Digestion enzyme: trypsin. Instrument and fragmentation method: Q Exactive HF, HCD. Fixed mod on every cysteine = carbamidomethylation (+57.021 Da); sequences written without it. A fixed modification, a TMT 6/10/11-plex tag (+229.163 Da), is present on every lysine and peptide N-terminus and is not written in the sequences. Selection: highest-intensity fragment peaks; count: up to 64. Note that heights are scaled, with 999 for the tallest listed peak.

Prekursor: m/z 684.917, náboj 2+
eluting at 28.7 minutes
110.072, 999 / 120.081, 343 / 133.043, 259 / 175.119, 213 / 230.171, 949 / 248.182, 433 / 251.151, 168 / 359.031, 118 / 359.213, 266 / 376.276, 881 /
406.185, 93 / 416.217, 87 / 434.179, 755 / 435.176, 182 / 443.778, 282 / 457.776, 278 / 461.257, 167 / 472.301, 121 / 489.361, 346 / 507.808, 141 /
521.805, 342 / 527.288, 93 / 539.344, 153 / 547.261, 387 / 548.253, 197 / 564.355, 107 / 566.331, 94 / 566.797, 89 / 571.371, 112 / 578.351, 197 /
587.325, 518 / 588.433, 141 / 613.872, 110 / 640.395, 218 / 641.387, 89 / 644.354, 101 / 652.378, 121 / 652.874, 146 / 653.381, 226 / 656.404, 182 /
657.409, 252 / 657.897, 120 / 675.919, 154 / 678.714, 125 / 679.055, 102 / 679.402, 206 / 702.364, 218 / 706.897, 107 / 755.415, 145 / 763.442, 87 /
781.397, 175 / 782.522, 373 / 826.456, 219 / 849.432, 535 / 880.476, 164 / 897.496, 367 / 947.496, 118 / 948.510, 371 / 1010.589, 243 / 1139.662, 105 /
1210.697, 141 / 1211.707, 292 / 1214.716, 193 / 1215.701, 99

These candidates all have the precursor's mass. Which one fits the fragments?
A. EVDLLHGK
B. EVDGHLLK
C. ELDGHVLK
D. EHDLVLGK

C.

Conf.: 0.99
Fragment ions: 110.072 = immonium H, 230.171 = tag ion, 359.213 = b1, 376.276 = y1, 472.301 = b2, 489.361 = y2, 587.325 = b3, 588.433 = y3, 644.354 = b4, 675.919 = parent-H2O 2+, 781.397 = b5, 782.522 = y5, 880.476 = b6